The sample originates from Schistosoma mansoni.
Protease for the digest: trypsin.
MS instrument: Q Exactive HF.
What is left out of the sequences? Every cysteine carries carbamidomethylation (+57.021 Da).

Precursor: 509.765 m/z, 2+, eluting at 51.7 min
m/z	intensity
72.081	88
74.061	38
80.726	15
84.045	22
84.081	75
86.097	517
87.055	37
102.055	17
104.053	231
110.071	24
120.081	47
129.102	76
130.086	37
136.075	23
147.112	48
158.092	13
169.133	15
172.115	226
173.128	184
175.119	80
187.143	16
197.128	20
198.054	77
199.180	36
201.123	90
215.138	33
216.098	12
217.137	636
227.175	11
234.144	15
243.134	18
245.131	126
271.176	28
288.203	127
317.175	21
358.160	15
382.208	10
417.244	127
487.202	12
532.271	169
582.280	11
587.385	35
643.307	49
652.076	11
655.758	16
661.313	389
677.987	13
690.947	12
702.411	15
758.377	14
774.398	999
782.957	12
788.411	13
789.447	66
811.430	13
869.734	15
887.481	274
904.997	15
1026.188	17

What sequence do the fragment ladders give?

A neutral mass of 1017.515 Da follows from the precursor at m/z 509.765 with charge 2+.

The y ladder begins at 19.018 (water plus a proton) and is read from the C-terminus:
y1 175.119: +156.101 = R
y2 288.203: +113.084 = L/I
y3 417.244: +129.041 = E
y4 532.271: +115.027 = D
y5 661.313: +129.042 = E
y6 774.398: +113.085 = L/I
y7 887.481: +113.083 = L/I
From the final y ion to the full peptide (MH+): 131.04 = M

The peptide that matches is MLLEDELR, with a calculated mass of 1017.516 Da. Note that the steps do not separate L from I.

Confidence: secure
Annotated peaks: [(175.119, "y_1+"), (288.203, "y_2+"), (417.244, "y_3+"), (532.271, "y_4+"), (661.313, "y_5+"), (774.398, "y_6+"), (887.481, "y_7+"), (245.131, "b_2+"), (158.092, "y_1-NH3+"), (271.176, "y_2-NH3+"), (643.307, "y_5-H2O+"), (217.137, "a_2+"), (199.180, "int. LL-CO"), (215.138, "int. LE-CO"), (227.175, "int. LL"), (243.134, "int. LE"), (358.160, "int. LED"), (487.202, "int. LEDE"), (84.045, "Imm-E-H2O"), (86.097, "Imm-L/I"), (102.055, "Imm-E"), (104.053, "Imm-M")]